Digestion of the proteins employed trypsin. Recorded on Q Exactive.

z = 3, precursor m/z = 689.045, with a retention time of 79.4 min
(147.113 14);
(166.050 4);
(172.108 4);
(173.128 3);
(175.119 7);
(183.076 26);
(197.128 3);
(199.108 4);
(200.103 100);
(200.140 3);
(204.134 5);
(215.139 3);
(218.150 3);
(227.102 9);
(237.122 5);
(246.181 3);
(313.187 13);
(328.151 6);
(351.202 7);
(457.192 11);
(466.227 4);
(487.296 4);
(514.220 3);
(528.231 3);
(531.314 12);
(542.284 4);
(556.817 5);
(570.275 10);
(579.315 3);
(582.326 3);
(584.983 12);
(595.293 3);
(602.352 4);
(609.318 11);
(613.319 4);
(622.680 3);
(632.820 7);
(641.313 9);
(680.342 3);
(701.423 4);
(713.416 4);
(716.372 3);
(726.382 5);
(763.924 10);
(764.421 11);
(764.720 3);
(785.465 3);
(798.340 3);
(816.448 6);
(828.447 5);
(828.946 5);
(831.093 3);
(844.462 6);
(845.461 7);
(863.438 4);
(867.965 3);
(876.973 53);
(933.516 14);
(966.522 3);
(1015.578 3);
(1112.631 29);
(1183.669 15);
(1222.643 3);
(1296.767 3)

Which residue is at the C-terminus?
Lysine, written K.

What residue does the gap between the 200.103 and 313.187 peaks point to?
The step is 113.084; leucine or isoleucine (L/I) has residue mass 113.084 and matches it.

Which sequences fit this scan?
AQLPETEIAPAKDVAPSTVK (prob. 99%)

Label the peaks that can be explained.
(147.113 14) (y1);
(166.050 4) (?);
(172.108 4) (a2);
(173.128 3) (?);
(175.119 7) (?);
(183.076 26) (b2-NH3);
(197.128 3) (?);
(199.108 4) (internal PE-CO);
(200.103 100) (b2);
(200.140 3) (internal AK);
(204.134 5) (?);
(215.139 3) (?);
(218.150 3) (?);
(227.102 9) (internal PE);
(237.122 5) (?);
(246.181 3) (y2);
(313.187 13) (b3);
(328.151 6) (internal PET);
(351.202 7) (?);
(457.192 11) (internal PETE);
(466.227 4) (?);
(487.296 4) (?);
(514.220 3) (?);
(528.231 3) (?);
(531.314 12) (y5);
(542.284 4) (?);
(556.817 5) (y11^2+);
(570.275 10) (internal PETEI);
(579.315 3) (?);
(582.326 3) (internal PAKDVA);
(584.983 12) (y17^3+);
(595.293 3) (?);
(602.352 4) (y6);
(609.318 11) (?);
(613.319 4) (?);
(622.680 3) (y18^3+);
(632.820 7) (?);
(641.313 9) (internal PETEIA);
(680.342 3) (?);
(701.423 4) (y7);
(713.416 4) (?);
(716.372 3) (?);
(726.382 5) (?);
(763.924 10) (y15^2+);
(764.421 11) (y15^2+ M+1);
(764.720 3) (?);
(785.465 3) (?);
(798.340 3) (?);
(816.448 6) (y8);
(828.447 5) (y16^2+);
(828.946 5) (y16^2+ M+1);
(831.093 3) (?);
(844.462 6) (?);
(845.461 7) (?);
(863.438 4) (?);
(867.965 3) (y17-H2O^2+);
(876.973 53) (y17^2+);
(933.516 14) (y18^2+);
(966.522 3) (?);
(1015.578 3) (y10);
(1112.631 29) (y11);
(1183.669 15) (y12);
(1222.643 3) (?);
(1296.767 3) (?)